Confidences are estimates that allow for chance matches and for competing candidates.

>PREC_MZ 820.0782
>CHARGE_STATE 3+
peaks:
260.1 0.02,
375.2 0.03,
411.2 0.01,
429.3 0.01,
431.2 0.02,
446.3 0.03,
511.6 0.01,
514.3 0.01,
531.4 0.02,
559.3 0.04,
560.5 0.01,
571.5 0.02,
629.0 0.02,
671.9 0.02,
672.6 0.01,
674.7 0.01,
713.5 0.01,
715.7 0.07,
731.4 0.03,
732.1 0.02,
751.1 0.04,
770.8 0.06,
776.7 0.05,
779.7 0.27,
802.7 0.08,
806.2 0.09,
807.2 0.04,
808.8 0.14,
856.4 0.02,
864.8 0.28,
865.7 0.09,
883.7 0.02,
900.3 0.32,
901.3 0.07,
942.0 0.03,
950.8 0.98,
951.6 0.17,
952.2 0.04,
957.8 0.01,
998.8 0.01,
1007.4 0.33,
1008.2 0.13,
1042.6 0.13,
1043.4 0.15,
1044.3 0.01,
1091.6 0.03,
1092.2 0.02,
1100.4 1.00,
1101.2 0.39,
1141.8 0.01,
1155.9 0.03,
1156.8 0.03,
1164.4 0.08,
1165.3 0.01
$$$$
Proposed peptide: MQDAITAVAGASSNTNHPMLR[Label:13C(6)15N(4)]PR[Label:13C(6)15N(4)] [very high]
PTMs: a heavy SILAC label on R21 and a heavy SILAC label on R23
Molecular formula: C88[13C]12H168N26[15N]8O33S2
Calculated monoisotopic mass: 2457.2120 Da
Explained intensity: 67%
Backbone bonds with an ion: 10 of 22
Organism: Staphylococcus aureus
Fragment matches:
375.2	b3
446.3	b4
559.3	b5
715.7	y12²⁺
731.4	b7
751.1	y13²⁺
776.7	y22³⁺
779.7	y14²⁺
806.2	y15-H2O²⁺
864.8	y16²⁺
900.3	y17²⁺
950.8	y18²⁺
1007.4	y19²⁺
1042.6	y20²⁺
1100.4	y21²⁺
1164.4	y22²⁺

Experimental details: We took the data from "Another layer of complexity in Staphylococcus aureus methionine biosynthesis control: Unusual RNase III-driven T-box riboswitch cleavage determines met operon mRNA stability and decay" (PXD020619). Organism of origin: Staphylococcus aureus subsp. aureus str. Newman. Sample conditions: strain: Newman; material: cells; medium: chemically defined medium without methionine; treatment: methionine addition after methionine deprivation; dose: 10 mM methionine. The protein sample was treated with trypsin for digestion. Low-resolution MS/MS; allow 0.5 m/z on fragment masses.